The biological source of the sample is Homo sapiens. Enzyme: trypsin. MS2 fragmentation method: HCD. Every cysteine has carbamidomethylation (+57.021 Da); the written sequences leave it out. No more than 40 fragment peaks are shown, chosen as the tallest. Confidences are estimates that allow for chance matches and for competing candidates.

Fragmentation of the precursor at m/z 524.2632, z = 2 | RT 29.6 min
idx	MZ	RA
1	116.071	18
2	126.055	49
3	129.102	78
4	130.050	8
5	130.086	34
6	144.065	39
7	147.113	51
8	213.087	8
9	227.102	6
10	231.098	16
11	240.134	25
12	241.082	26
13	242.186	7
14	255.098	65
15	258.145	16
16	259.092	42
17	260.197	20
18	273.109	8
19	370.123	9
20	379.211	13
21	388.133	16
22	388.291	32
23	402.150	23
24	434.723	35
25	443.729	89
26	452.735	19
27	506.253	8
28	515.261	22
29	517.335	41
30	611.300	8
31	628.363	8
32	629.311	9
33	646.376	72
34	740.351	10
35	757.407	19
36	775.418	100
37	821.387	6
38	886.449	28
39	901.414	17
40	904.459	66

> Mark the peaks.
147.113	y1 +K
260.197	y2 +I
388.291	y3 +K
517.335	y4 +E
646.376	y5 +E
775.418	y6 +E
904.459	y7 +E
452.735	y7²⁺
144.065	b1 +(+42.01)-T
273.109	b2 +E
402.150	b3 +E
901.414	b7
129.102	y1-H2O
130.086	y1-NH3
242.186	y2-H2O
628.363	y5-H2O
757.407	y6-H2O
379.211	y6-H2O²⁺
886.449	y7-H2O
443.729	y7-H2O²⁺
255.098	b2-H2O
116.071	a1
515.261	p-H2O²⁺
231.098	int. EE-CO
240.134	int. EK-H2O
241.082	int. EE-H2O
258.145	int. EK
259.092	int. EE
370.123	int. EEE-H2O
388.133	int. EEE

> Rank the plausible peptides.
  (+42.01)-TEEEEKIK (confident)

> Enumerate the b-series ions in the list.
b1, b2, b3 and b7.

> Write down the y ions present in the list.
y1, y2, y3, y4, y5, y6 and y7.

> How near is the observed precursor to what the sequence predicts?
The calculated m/z comes out at 524.2639, for an error of -1.3 ppm.

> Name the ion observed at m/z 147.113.
m/z 147.113 = y1; the last residue (K), charge 1+.